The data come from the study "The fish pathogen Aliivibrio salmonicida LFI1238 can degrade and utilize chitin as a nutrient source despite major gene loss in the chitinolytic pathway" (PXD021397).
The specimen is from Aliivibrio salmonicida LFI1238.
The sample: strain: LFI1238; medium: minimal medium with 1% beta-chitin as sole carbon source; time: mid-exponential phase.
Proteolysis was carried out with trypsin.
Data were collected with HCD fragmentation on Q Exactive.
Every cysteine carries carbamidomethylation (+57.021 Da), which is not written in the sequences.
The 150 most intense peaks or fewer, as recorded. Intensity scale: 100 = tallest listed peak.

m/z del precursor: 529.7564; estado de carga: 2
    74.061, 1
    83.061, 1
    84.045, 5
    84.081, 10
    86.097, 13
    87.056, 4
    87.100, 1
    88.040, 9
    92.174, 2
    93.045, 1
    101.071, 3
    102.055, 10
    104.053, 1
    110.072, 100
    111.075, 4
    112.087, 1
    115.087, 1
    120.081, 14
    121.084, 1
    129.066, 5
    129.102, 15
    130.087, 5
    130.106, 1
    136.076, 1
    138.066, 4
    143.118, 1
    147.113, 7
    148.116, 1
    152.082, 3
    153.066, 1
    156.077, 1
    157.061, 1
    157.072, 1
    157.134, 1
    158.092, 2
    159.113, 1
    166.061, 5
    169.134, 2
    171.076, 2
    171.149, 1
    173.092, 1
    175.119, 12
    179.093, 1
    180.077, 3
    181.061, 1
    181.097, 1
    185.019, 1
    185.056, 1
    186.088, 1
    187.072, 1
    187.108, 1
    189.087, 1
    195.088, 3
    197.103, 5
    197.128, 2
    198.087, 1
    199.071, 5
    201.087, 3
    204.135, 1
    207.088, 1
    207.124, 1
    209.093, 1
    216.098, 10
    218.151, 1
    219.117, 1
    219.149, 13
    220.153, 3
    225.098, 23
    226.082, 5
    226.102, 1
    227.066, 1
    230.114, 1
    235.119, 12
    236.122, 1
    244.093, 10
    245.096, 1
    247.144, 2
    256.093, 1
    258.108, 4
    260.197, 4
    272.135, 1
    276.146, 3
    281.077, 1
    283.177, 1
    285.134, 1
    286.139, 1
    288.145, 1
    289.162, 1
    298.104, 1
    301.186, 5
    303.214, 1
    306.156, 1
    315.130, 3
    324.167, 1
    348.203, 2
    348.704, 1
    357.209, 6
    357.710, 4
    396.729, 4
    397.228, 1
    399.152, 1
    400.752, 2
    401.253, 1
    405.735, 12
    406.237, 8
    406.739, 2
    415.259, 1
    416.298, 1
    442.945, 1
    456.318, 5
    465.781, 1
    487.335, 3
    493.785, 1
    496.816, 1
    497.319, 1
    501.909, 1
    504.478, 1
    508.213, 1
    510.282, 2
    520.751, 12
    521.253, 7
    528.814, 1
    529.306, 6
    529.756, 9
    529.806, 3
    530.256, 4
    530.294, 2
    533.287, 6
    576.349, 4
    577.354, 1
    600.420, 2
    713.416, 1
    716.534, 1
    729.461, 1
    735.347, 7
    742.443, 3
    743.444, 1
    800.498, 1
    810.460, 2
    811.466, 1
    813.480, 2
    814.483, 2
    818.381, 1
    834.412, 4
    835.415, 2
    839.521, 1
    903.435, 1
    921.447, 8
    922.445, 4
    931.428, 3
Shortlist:
* HSVSDMINR | 0.99
Modified residues: none; Monoisotopic mass: 1057.4975 Da; Precursor mass error: +0.7 ppm; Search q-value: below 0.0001; Protein: ATP-dependent 6-phosphofructokinase (pfkA, B6EMS4); Protein positions: 56-64; Precursor neutral mass: 1057.498 Da; Residues the ladder does not order: S4-D5, M6-I7
Assigned peaks:
y1+ 175.12
y2+ 289.16
y4+ 533.29
y6+ 735.35
y7+ 834.41
y8+ 921.45
b2+ 225.10
b3+ 324.17
y1-NH3+ 158.09
y2-NH3+ 272.14
y8-H2O+ 903.44
b2-H2O+ 207.09
b3-H2O+ 306.16
b5-H2O+ 508.21
a2+ 197.10
p-H2O++ 520.75
p++ 529.76
internal-SV-CO 159.11
internal-SV 187.11
imm(L/I) 86.10
imm(N) 87.06
imm(D) 88.04
imm(M) 104.05
imm(H) 110.07
imm(R-NH3) 112.09
imm(L/I) isotope 87.10
imm(H) isotope 111.08
b2+ isotope 226.10
p-H2O++ isotope 521.25
p++ isotope 530.26
y7+ isotope 835.42
y8+ isotope 922.45
Looks chimeric with: NEAGQTPVLK [z=2] - y1+ 147.11, b2+ 244.09, y2+ 260.20, b3+ 315.13, y4+ 456.32, y7+ 742.44, y8+ 813.48